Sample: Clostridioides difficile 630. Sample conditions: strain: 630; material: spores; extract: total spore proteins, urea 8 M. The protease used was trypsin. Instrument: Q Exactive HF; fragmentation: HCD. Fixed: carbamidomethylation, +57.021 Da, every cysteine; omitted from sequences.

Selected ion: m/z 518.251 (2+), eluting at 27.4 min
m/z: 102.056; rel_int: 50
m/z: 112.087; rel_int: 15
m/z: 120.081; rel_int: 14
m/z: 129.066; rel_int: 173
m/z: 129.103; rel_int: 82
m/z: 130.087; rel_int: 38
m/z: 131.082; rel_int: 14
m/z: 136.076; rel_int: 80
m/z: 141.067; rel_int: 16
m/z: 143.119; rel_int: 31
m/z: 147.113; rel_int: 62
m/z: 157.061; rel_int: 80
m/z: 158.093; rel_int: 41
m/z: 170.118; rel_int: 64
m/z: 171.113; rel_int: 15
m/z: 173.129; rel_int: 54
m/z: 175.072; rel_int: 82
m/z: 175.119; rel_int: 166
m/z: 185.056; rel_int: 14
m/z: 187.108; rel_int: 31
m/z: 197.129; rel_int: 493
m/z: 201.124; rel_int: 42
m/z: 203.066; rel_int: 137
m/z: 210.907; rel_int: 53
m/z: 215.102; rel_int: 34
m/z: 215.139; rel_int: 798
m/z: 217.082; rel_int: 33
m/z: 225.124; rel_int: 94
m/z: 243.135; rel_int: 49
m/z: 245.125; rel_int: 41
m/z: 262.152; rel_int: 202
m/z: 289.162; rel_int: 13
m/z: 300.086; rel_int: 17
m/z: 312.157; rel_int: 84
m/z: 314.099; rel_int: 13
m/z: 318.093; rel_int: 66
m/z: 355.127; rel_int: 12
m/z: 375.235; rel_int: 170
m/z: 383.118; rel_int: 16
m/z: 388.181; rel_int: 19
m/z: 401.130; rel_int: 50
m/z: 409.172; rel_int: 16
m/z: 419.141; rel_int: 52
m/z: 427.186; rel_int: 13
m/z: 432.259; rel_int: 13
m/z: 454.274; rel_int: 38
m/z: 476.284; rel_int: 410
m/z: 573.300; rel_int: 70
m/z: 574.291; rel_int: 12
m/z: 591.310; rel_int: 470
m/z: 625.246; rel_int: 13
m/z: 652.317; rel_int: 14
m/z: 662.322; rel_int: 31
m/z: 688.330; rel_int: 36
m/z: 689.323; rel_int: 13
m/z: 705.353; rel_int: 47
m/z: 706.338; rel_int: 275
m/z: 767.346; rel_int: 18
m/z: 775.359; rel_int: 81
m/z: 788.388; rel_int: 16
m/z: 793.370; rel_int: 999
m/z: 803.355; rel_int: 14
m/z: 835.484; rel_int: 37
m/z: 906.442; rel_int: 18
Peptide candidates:
1. EISDDTLSR [0.99]
Mods: none | Chemical formula: C41H70N12O19 | Share of listed intensity explained: 73% | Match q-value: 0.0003 | Organism: Clostridioides difficile | Precursor neutral mass: 1034.487 Da | Residues the ladder does not order: E1-I2
Assigned peaks:
102.056,a1
112.087,imm R-NH3
158.093,y1-NH3
173.129,int(IS-CO)
175.072,int(SD-CO)
175.119,y1
185.056,int(SD-H2O)
201.124,int(IS)
203.066,int(SD)
215.139,a2
217.082,int(DT)
225.124,b2-H2O
243.135,b2
245.125,y2-NH3
262.152,y2
300.086,int(SDD-H2O)
312.157,b3-H2O
318.093,int(SDD)
375.235,y3
388.181,y7-H2O^2
419.141,int(SDDT)
427.186,b4-H2O
476.284,y4
573.300,y5-H2O
591.310,y5
688.330,y6-H2O
706.338,y6
775.359,y7-H2O
793.370,y7